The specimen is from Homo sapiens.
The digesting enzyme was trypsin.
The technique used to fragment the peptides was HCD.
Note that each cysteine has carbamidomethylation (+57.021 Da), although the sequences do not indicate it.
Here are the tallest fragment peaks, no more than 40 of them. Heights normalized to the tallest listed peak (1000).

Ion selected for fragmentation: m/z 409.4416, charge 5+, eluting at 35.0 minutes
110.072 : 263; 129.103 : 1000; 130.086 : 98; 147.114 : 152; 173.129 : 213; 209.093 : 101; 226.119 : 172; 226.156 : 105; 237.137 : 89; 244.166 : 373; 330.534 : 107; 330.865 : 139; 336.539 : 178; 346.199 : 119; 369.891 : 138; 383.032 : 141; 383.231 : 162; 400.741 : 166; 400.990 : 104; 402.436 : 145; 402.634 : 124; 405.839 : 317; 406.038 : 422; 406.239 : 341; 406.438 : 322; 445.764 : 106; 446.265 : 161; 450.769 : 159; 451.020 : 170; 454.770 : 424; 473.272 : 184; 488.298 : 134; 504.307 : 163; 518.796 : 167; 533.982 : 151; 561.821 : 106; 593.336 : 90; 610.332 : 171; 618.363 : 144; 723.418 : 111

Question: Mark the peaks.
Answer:
immonium H	110.072
y1-H2O	129.103
y1-NH3	130.086
y1	147.114
b2-H2O	226.119
y2-H2O	226.156
y4^2	237.137
y2	244.166
y9^3	336.539
b9^3	346.199
p-H2O^5	405.839
p-NH3^5	406.038
p-NH3^5 M+1	406.239
p-NH3^5 M+2	406.438
y8-H2O^2	445.764
y8-NH3^2	446.265
y8^2	454.770
y4	473.272
y13^3	488.298
y9^2	504.307
b9^2	518.796
y14^3	533.982
y10^2	561.821
y5	610.332
y11^2	618.363
y6	723.418

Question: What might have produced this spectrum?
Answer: DKSIHVKLDVGKLHTQPK
Estimated confidence: 99%